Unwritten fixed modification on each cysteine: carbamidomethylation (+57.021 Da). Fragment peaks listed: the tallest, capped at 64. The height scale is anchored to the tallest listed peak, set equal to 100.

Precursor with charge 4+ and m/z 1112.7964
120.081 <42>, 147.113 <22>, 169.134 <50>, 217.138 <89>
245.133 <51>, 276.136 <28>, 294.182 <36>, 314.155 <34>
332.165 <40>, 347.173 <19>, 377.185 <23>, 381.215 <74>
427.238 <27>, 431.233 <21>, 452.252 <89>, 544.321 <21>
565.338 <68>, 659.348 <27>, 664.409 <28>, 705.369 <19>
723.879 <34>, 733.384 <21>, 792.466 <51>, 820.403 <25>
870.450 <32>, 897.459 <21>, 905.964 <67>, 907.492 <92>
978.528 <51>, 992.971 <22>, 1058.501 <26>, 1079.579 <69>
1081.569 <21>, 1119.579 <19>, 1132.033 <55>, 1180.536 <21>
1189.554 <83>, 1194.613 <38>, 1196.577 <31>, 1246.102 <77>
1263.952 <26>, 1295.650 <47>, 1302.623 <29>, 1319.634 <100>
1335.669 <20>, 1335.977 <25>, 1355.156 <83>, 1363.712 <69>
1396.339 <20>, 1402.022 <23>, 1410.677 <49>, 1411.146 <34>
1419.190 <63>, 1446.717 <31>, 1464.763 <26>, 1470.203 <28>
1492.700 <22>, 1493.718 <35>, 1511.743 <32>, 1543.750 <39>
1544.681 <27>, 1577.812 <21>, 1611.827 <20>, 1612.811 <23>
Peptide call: IMSLVDPNHSGLVTFQAFIDFMSRETTDTDTADQVIASFK [confident]
Molecular formula: C196H303N49O65S2
Mass error: +4.8 ppm
Intensity explained: 81%
Backbone bonds with an ion: 29 of 39
Taxon: Homo sapiens
Precursor neutral mass: 4447.156 Da
Stretches of unproven order: I1-M2, L4-V5, P7-N8, H9-V13, S23-T26
Ion assignments:
120.08	immonium F
147.11	y1
217.14	a2
245.13	b2
276.14	int FQ
294.18	y2
314.16	b3-H2O
332.17	b3
347.17	int FQA
377.19	int TFQ
381.22	y3
427.24	b4-H2O
431.23	int MSLV
452.25	y4
544.32	b5
565.34	y5
659.35	b6
664.41	y6
723.88	b14-H2O²⁺
792.47	y7
870.45	b8
897.46	b17-NH3²⁺
905.96	b17²⁺
907.49	y8
978.53	y9
992.97	y18²⁺
1058.50	y19²⁺
1079.58	y10
1132.03	y20²⁺
1180.54	y21-H2O²⁺
1189.55	y21²⁺
1194.61	y11
1246.10	y22²⁺
1263.95	y34³⁺
1295.65	y12
1319.63	y23²⁺
1355.16	y24²⁺
1363.71	b13
1402.02	y38³⁺
1410.68	y13
1419.19	y25²⁺
1464.76	b14
1492.70	y26²⁺
1493.72	y14-H2O
1511.74	y14
1611.83	b15

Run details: The sample analysed here came from Homo sapiens. Protein digestion was performed with trypsin. For these spectra the fragmentation method was HCD.